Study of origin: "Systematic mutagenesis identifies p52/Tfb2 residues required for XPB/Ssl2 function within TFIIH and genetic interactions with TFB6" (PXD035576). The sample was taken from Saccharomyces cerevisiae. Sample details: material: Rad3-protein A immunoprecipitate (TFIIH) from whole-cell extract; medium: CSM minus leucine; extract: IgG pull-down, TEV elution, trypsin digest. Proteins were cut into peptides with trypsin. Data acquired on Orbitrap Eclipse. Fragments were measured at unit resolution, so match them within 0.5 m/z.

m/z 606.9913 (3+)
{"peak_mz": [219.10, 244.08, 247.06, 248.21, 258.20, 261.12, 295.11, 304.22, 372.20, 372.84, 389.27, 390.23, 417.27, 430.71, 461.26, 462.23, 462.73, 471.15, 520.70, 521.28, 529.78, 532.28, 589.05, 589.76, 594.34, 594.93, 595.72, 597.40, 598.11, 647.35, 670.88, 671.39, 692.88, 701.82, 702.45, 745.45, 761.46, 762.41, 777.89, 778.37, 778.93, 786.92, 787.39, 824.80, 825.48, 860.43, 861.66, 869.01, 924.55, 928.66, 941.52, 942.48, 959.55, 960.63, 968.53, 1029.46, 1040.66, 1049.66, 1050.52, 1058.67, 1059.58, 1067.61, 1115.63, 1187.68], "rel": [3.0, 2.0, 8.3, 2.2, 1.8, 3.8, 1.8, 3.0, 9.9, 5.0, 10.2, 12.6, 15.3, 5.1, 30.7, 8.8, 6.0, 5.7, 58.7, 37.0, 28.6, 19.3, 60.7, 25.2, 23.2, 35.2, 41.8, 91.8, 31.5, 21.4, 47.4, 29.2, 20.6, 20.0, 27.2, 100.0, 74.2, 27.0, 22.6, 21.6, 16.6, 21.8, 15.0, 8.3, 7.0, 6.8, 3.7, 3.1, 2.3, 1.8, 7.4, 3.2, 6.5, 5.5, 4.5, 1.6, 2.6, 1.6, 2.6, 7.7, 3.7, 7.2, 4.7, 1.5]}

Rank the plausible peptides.
VFGITGPVSTVGATAAENK
Conf.: very strong, 99%

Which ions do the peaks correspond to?
y2 +NK (261.12); y3 +E (390.23); y4 +A (461.26); y5 +A (532.28); y8 +GAT (761.46); y9 2+ +V (430.71); y15 2+ (701.82); y17 2+ +GI (786.92); b2 +VF (247.06); b3 +G (304.22); b4 +I (417.27); b10 (959.55); b11 +V (1058.67); b11 2+ (529.78); b12 +G (1115.63); y2-NH3 (244.08); y3-H2O (372.20); y15-H2O 2+ (692.88); y17-H2O 2+ (777.89); b10-H2O (941.52); b11-H2O (1040.66); b15-H2O 2+ (670.88); a2 (219.10); a4 (389.27); y4 isotope (462.23); y8 isotope (762.41); b10-H2O isotope (942.48); b11 isotope (1059.58)